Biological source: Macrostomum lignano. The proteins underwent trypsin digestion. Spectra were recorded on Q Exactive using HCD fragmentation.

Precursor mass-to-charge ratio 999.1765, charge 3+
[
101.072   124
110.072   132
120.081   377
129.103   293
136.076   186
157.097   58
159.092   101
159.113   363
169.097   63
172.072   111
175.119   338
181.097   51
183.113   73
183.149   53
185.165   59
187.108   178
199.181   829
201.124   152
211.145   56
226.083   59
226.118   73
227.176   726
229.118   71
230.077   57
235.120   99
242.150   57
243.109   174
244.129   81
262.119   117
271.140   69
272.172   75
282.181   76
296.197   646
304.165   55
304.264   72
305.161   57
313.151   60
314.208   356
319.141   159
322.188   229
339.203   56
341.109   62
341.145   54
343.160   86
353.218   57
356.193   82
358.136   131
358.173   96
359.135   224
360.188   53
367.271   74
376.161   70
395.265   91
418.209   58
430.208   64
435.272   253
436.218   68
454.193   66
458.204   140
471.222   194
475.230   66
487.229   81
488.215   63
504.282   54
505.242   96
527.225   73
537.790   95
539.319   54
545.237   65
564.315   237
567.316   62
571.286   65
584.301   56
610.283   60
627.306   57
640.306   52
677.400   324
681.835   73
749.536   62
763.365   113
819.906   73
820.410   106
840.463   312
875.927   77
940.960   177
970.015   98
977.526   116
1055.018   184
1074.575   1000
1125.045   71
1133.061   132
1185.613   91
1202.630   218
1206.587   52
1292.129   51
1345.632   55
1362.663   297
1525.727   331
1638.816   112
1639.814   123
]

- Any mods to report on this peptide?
  Yes - carbamidomethylation on C16.

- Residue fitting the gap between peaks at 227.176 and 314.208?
  With a residue mass of 87.032, serine (S) matches the gap of 87.032.

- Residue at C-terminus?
  R (arginine).

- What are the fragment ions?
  [(175.119, "y1+"), (322.188, "y2+"), (435.272, "y3+"), (564.315, "y4+"), (677.400, "y5+"), (339.203, "y5++"), (840.463, "y6+"), (977.526, "y7+"), (1074.575, "y8+"), (537.790, "y8++"), (1202.630, "y9+"), (1362.663, "y10+"), (681.835, "y10++"), (1525.727, "y11+"), (763.365, "y11++"), (1638.816, "y12+"), (819.906, "y12++"), (940.960, "y14++"), (1055.018, "y16++"), (1133.061, "y18++"), (1206.587, "y19++"), (1292.129, "y21++"), (227.176, "b2+"), (314.208, "b3+"), (305.161, "y2-NH3+"), (1185.613, "y9-NH3+"), (1345.632, "y10-NH3+"), (296.197, "b3-H2O+"), (395.265, "b4-H2O+"), (567.316, "b6-NH3+"), (199.181, "a2+"), (129.103, "VG-CO internal"), (157.097, "VG internal"), (159.113, "SV-CO internal"), (169.097, "SV-H2O internal"), (172.072, "GN internal"), (183.113, "LS-H2O internal"), (187.108, "SV internal"), (201.124, "LS internal"), (226.118, "QP internal"), (229.118, "LD internal"), (230.077, "DN internal"), (235.120, "PH internal"), (242.150, "QL internal"), (243.109, "NQ internal"), (244.129, "SVG internal"), (262.119, "NF internal"), (271.140, "VGN internal"), (304.165, "FGV internal"), (319.141, "GNF internal"), (343.160, "LDN internal"), (356.193, "NQL internal"), (358.136, "DNQ internal"), (358.173, "SVGN internal"), (376.161, "GNFG internal"), (418.209, "VGNF internal"), (471.222, "LDNQ internal"), (640.306, "PHYLE internal"), (101.072, "imm Q"), (110.072, "imm H"), (120.081, "imm F"), (136.076, "imm Y"), (820.410, "y12++ isotope"), (1639.814, "y12+ isotope")]

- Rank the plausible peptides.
  LLSVGNFGVLDNQLYC(cam)QPHYLEIFR
Chance of being right: 99%

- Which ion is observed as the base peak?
  m/z 1074.575 is labelled y8+, which refers to the last 8 residues (PHYLEIFR), charge 1+.

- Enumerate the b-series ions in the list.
  b2 and b3.

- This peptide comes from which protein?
  LIM zinc-binding domain-containing protein (A0A1I8J357), residues 315 to 339 (other genes whose proteins hold it: 3).

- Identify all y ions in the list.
  y1, y2, y3, y4, y5, y6, y7, y8, y9, y10, y11, y12, y14, y16, y18, y19 and y21.